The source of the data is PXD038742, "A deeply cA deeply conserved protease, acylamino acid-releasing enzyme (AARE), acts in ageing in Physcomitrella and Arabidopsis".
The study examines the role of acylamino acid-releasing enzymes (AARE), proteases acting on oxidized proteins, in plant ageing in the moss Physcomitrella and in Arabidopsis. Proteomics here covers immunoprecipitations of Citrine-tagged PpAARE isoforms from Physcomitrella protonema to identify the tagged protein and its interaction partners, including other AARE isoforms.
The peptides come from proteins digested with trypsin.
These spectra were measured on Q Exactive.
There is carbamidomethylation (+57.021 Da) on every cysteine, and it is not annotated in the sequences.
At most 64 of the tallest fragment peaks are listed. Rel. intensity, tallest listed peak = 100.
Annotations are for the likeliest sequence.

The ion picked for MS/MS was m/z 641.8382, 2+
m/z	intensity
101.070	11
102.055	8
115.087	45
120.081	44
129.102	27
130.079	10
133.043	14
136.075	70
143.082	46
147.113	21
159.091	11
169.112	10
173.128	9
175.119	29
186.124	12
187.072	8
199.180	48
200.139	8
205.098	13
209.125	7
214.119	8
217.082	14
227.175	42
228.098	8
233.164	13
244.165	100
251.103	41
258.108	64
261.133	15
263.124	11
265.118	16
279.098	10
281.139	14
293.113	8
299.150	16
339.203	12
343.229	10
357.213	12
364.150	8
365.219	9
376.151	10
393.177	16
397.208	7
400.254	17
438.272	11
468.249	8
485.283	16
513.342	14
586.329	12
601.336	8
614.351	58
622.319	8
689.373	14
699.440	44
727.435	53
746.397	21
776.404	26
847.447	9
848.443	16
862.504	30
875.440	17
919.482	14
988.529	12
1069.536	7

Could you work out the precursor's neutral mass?
That works out to 1281.662 Da: (m/z − 1.00728) × 2.

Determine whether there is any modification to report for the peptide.
No modifications to list.

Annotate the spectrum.
147.113 y_1, 244.165 y_2, 400.254 y_4, 513.342 y_5, 699.440 y_7, 862.504 y_8, 143.082 b_2, 258.108 b_3, 129.102 y_1-H2O, 115.087 a_2, 357.213 int SVLG, 136.075 imm. Y

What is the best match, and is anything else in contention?
AADYYSVLGVPK - 0.99

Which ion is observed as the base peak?
m/z 244.165 is y_2: the last 2 residues (PK), charge 1+.

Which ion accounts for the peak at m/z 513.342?
You are looking at y_5 at m/z 513.342, which corresponds to the last 5 residues (LGVPK), charge 1+.